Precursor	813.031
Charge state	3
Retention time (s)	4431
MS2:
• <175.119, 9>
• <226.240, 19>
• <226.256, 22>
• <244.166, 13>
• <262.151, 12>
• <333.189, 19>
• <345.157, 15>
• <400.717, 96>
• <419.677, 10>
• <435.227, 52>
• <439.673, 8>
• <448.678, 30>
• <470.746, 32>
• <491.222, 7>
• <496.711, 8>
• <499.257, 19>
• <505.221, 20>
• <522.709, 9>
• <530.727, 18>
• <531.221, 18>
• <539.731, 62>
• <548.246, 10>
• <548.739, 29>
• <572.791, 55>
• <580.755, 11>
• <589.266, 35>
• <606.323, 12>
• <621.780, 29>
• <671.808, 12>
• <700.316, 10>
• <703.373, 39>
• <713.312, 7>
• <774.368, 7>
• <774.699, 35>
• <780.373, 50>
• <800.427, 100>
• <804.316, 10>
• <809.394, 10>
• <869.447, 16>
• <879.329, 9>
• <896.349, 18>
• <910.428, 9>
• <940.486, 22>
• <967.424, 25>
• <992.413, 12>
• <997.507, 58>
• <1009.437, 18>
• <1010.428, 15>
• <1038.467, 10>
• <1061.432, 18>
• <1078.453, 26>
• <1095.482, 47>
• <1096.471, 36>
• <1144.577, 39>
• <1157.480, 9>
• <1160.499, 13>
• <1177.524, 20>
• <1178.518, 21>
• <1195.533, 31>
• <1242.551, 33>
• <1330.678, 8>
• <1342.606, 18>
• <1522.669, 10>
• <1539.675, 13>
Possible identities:
* QASHEDNNLSVFGAS(ph)PPSSVASR | confident, 99%
Modifications: phosphorylation on S15
Molecular formula: C98H154N31O40P
Calculated monoisotopic mass: 2436.0707 Da
Share of listed intensity explained: 81%
Bond coverage: 13 of 22
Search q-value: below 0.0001
Precursor neutral mass: 2436.071 Da
Order not shown by the fragments: Q1-N8, S18-V20
Fragment ions:
ion	m/z
y1	175.119
y2	262.151
y3	333.189
y6	606.323
y7	703.373
y8	800.427
y8^2	400.717
y9	967.424
y10	1038.467
y11	1095.482
y11^2	548.246
y12	1242.551
y12^2	621.780
b8	896.349
b8^2	448.678
b9	1009.437
b9^2	505.221
b10	1096.471
b10^2	548.739
b11	1195.533
b12	1342.606
b12^2	671.808
b13^2	700.316
y9-98	869.447
y9-98^2	435.227
y10-98	940.486
y10-98^2	470.746
y11-98	997.507
y11-98^2	499.257
y12-98	1144.577
y12-98^2	572.791
y14-98	1330.678
b8-17	879.329
b8-18^2	439.673
b9-17	992.413
b9-17^2	496.711
b10-18	1078.453
b10-18^2	539.731
b11-18	1177.524
b11-17	1178.518
b11-18^2	589.266
b15-98	1539.675
prec-98^3	780.373

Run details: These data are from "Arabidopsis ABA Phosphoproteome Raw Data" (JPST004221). The sample comes from Arabidopsis thaliana. The sample: strain: Col-0; genotype: wild type; material: root; treatment: abscisic acid (ABA); dose: 50 µM; time: 0 min; extract: phosphopeptide enrichment (HAMMOC). Protease: trypsin. Instrument = Q Exactive; fragmentation = HCD.